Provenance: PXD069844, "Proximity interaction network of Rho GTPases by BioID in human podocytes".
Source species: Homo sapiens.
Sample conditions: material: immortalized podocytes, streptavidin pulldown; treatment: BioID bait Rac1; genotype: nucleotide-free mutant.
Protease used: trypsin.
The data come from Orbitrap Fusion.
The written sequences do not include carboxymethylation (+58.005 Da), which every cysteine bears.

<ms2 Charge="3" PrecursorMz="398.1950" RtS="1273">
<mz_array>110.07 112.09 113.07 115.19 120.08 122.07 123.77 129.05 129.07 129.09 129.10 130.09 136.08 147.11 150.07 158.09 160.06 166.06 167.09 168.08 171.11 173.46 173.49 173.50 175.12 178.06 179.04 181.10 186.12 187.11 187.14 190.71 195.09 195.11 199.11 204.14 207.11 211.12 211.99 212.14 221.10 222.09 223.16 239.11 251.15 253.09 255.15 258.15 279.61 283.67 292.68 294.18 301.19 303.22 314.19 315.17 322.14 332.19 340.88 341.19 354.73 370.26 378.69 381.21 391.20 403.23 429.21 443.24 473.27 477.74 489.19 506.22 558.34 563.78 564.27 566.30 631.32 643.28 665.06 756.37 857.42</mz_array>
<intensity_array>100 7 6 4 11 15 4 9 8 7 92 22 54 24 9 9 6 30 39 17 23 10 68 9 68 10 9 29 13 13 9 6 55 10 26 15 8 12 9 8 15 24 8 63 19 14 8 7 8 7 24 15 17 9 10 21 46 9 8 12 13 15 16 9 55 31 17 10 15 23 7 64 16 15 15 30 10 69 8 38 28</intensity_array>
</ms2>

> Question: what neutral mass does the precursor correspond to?
The m/z less the proton mass (1.00728), all multiplied by 3, is 1191.563 Da.

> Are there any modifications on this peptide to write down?
No, nothing to report.

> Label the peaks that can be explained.
175.12: y1 +R, 391.20: y3 +SE, 506.22: y4 +D, 643.28: y5 +H, 322.14: y5(2+), 756.37: y6 +L, 378.69: y6(2+), 857.42: y7 +T, 429.21: y7(2+), 477.74: y8(2+) +P, 239.11: b2 +TH, 158.09: y1-NH3, 221.10: b2-H2O, 211.12: a2, 110.07: Imm-H, 112.09: Imm-R-NH3

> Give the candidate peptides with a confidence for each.
THPTLHDSER (prob. 0.99)

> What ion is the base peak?
The annotation at m/z 110.07 is Imm-H, which stands for the immonium ion of histidine.